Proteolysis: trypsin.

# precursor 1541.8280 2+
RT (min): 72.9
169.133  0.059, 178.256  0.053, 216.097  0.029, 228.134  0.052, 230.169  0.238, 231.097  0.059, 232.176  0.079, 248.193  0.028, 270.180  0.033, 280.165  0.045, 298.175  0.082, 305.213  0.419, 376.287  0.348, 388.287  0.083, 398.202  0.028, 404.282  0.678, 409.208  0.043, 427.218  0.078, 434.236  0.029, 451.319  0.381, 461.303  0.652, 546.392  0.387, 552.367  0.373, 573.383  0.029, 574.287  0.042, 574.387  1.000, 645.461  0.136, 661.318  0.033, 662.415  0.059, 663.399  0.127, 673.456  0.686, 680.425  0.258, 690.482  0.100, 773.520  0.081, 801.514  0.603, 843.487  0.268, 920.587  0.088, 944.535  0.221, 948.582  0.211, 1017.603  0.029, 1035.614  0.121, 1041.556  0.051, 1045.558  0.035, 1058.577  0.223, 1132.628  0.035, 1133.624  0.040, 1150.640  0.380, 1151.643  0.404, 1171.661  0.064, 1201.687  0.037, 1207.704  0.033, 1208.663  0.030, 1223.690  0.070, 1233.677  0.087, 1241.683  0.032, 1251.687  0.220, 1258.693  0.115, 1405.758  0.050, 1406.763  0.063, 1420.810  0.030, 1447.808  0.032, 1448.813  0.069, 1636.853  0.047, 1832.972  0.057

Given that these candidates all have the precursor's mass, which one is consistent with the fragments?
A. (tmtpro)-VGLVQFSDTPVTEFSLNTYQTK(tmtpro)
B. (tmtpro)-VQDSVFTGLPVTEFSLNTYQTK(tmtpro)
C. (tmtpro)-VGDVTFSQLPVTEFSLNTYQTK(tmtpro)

Answer: A

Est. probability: 99%
Labelled peaks: y1+ = 451.319; y2+ = 552.367; y3+ = 680.425; y4+ = 843.487; y5+ = 944.535; y6+ = 1058.577; y7+ = 1171.661; y8+ = 1258.693; y9+ = 1405.758; b1+ = 404.282; b2+ = 461.303; b3+ = 574.387; b4+ = 673.456; b5+ = 801.514; b6+ = 948.582; b7+ = 1035.614; b8+ = 1150.640; b9+ = 1251.687; b11+ = 1447.808; y3-H2O+ = 662.415; y3-NH3+ = 663.399; y6-NH3+ = 1041.556; b7-H2O+ = 1017.603; b8-H2O+ = 1132.628; b8-NH3+ = 1133.624; b9-H2O+ = 1233.677; a1+ = 376.287; a3+ = 546.392; a4+ = 645.461; a5+ = 773.520; a6+ = 920.587; a9+ = 1223.690; int NT = 216.097; int VQ = 228.134; int TE = 231.097; int GLV = 270.180; int TPV-H2O = 280.165; int TPV = 298.175; int PVTE = 427.218; int PVTEF = 574.287; int PVTEFS = 661.318; tag ion = 305.213; b8+ isotope = 1151.643; y9+ isotope = 1406.763